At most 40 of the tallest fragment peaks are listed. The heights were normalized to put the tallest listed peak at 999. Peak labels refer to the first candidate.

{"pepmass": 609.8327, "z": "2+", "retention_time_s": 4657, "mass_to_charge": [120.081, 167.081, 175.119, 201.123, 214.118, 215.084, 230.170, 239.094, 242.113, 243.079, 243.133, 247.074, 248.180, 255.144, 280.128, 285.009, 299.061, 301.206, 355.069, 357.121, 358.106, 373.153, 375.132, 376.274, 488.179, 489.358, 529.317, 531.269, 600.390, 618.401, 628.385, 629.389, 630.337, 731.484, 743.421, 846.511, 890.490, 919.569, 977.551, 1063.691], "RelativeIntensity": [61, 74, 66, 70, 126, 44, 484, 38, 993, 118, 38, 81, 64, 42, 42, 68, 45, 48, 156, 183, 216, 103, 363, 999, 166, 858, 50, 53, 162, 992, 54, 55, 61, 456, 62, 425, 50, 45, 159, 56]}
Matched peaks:
y1 +K[TMT6plex] 376.27
y2 +L 489.36
y3 +E 618.40
y4 +I 731.48
y5 +D 846.51
y6 +M 977.55
b2 +[Acetyl]-AQ 242.11
b3 +M 373.15
b4 +D 488.18
y3-H2O 600.39
a2 214.12
IE internal 243.13
MD internal 247.07
QMD internal 375.13
tag ion 230.17
Hits:
1) [Acetyl]-AQMDIELK[TMT6plex] | very high, 99%
Mods: acetylation on the N-terminus and a TMT 6/10/11-plex tag on K8
Theoretical neutral mass: 1217.6529 Da
Mass error: -1.7 ppm
Bond coverage: 6 of 7
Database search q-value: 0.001
Protein: GEO07746p1 (Pfdn1, Q9VMH8)
Taxon: Drosophila melanogaster
Neutral mass: 1217.651 Da

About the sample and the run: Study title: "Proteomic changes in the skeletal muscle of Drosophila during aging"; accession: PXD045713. Sampled organism(s): Drosophila melanogaster. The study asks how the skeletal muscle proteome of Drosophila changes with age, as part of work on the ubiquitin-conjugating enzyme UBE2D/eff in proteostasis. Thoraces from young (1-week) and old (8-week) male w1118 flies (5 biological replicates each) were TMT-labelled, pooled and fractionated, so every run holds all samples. The sample: run type: fraction series; strain: w1118; material: thorax (skeletal muscle), male; mixed conditions: age 1 week and 8 weeks; fraction: 4. The peptides result from digestion with trypsin. Data were collected with HCD fragmentation on Orbitrap Fusion.